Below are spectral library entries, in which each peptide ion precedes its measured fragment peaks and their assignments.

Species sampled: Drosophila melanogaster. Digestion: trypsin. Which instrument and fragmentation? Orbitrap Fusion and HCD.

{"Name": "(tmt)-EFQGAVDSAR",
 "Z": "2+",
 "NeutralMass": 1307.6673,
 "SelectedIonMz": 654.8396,
 "mz_values": [158.092, 159.076, 173.149, 175.119, 176.159, 188.159, 229.129, 230.170, 246.155, 248.180, 273.212, 315.176, 316.161, 317.201, 331.217, 333.187, 343.253, 344.212, 345.196, 346.183, 359.166, 359.212, 376.275, 402.208, 413.176, 430.203, 430.285, 431.187, 443.280, 448.214, 458.280, 476.290, 478.285, 501.322, 503.265, 506.280, 523.306, 527.337, 545.312, 547.282, 577.250, 591.336, 606.343, 622.835, 634.338, 637.339, 645.834, 675.340, 691.359, 734.401, 762.396, 786.369, 803.398, 833.470, 861.465, 879.475, 950.467, 976.491, 1063.524, 1079.508, 1133.521, 1150.545, 1151.545, 1153.552],
 "intensity_values": [8, 2, 2, 30, 3, 4, 6, 39, 4, 6, 4, 3, 6, 3, 12, 100, 2, 2, 27, 2, 3, 26, 5, 6, 3, 4, 10, 9, 3, 30, 13, 8, 6, 10, 9, 13, 3, 17, 2, 2, 3, 23, 5, 6, 13, 5, 5, 7, 20, 13, 35, 2, 4, 4, 15, 5, 12, 29, 5, 4, 2, 10, 19, 15],
 "ann": ["y1-NH3+", "internal SA", "", "y1+", "", "", "y2-NH3+", "cleaved tag", "y2+", "", "", "y3-H2O+", "y3-NH3+", "", "a1+", "y3+", "", "", "", "", "", "b1+", "", "", "", "y4-H2O+", "", "y4-NH3+", "", "y4+", "", "", "a2+", "", "", "b2+", "", "", "", "y5+", "", "", "a3+", "", "b3+", "", "prec-H2O++", "y7+", "b4+", "a5+", "b5+", "y8-NH3+", "y8+", "a6+", "b6+", "", "y9+", "b7+", "b8+", "", "", "", "", ""]}
Assignment confidence: 99%